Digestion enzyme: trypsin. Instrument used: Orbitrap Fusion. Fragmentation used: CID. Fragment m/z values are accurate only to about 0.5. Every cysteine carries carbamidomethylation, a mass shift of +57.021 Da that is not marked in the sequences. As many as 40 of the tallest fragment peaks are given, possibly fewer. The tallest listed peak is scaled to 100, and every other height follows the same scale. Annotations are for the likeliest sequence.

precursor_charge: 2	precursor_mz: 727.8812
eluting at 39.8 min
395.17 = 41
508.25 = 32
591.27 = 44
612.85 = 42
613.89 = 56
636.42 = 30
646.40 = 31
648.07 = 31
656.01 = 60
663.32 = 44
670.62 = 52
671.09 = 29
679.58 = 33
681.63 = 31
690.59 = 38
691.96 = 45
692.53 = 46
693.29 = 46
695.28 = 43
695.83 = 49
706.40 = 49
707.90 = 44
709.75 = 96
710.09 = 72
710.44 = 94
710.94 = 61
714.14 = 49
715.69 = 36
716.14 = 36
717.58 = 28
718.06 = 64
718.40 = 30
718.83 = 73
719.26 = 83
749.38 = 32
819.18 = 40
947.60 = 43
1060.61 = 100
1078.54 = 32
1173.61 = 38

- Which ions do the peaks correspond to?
  591.27 -> y5; 706.40 -> y6 +D; 819.18 -> y7 +I; 947.60 -> y8 +Q; 1060.61 -> y9 +I; 1173.61 -> y10 +I; 656.01 -> y11(2+) +H; 395.17 -> b4; 508.25 -> b5 +I; 636.42 -> b6 +Q; 749.38 -> b7 +I; 1078.54 -> b10 +DVD; 719.26 -> precursor-18(2+)

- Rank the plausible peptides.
  GSHIIQIDVDTEK (99%)